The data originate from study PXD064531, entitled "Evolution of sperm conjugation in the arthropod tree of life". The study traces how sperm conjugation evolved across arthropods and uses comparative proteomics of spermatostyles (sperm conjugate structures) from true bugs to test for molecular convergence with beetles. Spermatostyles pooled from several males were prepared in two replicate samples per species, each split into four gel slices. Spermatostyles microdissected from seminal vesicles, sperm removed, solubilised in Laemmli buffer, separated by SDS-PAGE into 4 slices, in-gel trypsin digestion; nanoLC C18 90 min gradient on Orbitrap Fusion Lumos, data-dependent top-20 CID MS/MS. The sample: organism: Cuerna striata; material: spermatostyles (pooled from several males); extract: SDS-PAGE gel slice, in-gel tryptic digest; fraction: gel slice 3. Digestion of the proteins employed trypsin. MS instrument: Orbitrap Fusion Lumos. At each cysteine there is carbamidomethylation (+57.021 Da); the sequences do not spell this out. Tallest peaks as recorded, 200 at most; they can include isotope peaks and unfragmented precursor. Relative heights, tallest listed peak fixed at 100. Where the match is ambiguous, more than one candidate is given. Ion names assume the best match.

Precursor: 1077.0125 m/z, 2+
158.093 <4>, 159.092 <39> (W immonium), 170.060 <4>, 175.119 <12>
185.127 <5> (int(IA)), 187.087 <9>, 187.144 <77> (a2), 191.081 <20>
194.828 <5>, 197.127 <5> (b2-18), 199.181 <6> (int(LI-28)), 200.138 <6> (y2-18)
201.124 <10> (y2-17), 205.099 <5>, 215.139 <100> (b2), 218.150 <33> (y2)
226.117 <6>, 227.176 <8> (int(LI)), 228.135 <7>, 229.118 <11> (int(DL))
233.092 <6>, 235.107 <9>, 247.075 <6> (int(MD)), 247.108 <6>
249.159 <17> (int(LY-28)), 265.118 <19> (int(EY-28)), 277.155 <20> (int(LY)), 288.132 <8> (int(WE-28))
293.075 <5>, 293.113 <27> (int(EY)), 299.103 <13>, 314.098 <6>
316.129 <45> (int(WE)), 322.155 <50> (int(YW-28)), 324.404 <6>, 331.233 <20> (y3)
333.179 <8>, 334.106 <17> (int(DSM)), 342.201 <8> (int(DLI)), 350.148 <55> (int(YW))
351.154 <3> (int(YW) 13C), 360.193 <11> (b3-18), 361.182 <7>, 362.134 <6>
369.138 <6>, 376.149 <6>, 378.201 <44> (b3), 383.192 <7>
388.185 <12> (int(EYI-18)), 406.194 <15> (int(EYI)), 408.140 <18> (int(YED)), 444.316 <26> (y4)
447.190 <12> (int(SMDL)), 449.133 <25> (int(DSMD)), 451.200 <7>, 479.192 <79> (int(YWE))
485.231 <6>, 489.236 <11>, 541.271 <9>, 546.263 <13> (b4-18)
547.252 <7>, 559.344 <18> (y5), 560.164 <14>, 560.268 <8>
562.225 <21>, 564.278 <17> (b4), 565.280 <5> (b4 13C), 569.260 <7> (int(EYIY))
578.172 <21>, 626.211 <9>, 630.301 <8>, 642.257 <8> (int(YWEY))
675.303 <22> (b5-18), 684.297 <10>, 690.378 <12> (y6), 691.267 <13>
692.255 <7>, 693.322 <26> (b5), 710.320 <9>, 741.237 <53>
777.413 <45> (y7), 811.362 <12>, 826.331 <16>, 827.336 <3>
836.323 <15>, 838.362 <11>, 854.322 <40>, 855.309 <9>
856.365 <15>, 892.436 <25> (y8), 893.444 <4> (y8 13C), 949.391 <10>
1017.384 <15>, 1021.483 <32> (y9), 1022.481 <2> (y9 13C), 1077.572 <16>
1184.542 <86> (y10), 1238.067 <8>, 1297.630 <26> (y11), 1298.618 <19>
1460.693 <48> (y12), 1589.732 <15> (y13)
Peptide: TLYWEYIYEDSMDLIAK
Probability: 0.99
Alternative assignments: none found
PTMs: none
Theoretical neutral mass: 2152.0075 Da
Precursor error: +1.4 ppm
Backbone bonds with an ion: 14 of 16
From protein: Citrate synthase (g.23397, A0A1B6FW63)